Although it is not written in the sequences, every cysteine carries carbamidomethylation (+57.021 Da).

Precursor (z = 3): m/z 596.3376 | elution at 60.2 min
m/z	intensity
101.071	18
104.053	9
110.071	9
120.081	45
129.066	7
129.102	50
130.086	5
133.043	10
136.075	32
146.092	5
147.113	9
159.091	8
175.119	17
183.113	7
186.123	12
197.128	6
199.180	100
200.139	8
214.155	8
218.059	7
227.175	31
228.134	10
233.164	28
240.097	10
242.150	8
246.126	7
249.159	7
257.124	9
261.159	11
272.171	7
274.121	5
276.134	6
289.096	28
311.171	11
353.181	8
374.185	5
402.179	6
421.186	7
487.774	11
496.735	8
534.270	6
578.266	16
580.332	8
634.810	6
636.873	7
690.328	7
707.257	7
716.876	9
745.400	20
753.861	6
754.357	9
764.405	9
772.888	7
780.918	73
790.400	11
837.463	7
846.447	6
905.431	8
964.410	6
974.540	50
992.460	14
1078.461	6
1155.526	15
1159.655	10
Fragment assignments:
147.113  y_1
764.405  y_6
974.540  y_8
487.774  y_8(2+)
1159.655  y_10
580.332  y_10(2+)
636.873  y_11(2+)
745.400  y_13(2+)
780.918  y_14(2+)
837.463  y_15(2+)
227.175  b_2
129.102  y_1-H2O
130.086  y_1-NH3
199.180  a_2
129.066  AG internal
186.123  GK internal
218.059  GC internal
242.150  IAG internal
246.126  CI-CO internal
274.121  CI internal
276.134  QF internal
289.096  AGC internal
402.179  IAGC internal
101.071  Imm-Q
120.081  Imm-F
133.043  Imm-C(cam)
Interpretation: LIAGCIGKPLGEQFRK
Probability correct: 99%
Chemical formula: C80H135N23O21S; Theoretical neutral mass: 1785.9924 Da; Error: -0.8 ppm; Intensity explained: 60%; Measured neutral mass: 1785.991 Da; Stretches of unproven order: G4-C5, G7-K8, P9-L10, G11-R15

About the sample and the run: Organism(s): Homo sapiens. Protease used: trypsin. Fragmentation | HCD.